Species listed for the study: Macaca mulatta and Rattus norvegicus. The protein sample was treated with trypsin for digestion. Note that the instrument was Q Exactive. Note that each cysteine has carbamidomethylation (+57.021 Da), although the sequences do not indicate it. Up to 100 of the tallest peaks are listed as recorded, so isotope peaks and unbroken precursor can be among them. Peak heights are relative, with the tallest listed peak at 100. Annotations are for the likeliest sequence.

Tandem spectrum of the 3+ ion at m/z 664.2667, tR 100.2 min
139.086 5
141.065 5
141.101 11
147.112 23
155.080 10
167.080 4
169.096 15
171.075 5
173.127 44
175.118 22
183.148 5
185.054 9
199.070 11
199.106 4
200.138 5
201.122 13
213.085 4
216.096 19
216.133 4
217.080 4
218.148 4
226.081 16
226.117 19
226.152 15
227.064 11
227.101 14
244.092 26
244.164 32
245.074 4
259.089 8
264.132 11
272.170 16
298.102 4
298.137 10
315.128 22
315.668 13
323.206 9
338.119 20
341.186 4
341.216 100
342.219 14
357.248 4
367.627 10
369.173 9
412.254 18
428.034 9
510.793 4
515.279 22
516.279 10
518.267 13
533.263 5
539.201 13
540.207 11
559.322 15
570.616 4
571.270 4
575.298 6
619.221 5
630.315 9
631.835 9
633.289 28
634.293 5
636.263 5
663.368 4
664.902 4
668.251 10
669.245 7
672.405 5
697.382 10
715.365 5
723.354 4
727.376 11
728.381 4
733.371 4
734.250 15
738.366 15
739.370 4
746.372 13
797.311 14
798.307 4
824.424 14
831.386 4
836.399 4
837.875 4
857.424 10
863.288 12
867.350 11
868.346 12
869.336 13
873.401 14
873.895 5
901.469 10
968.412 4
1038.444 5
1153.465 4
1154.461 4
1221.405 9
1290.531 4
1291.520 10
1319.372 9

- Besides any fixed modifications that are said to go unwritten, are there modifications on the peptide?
  Yes, list phosphorylation on T2 and phosphorylation on S4.

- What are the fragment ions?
  - 147.11: y1 +K
- 244.16: y2 +P
- 341.22: y3 +P
- 412.25: y4 +A
- 559.32: y5 +F
- 672.41: y6 +L
- 901.47: y8 +DN
- 338.12: b2 +RT[Phospho]
- 1319.37: b10
- 226.15: y2-H2O
- 323.21: y3-H2O
- 571.27: y10-H2O++
- 619.22: b5-H3PO4
- 734.25: b6-H3PO4
- 367.63: b6-H3PO4++
- 863.29: b7-H3PO4
- 1221.41: b10-H3PO4
- 342.22: y3 iso1

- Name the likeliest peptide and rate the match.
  {"RT[Phospho]PS[Phospho]DDEEDNLFAPPK": "99%"}

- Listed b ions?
  b2 and b10.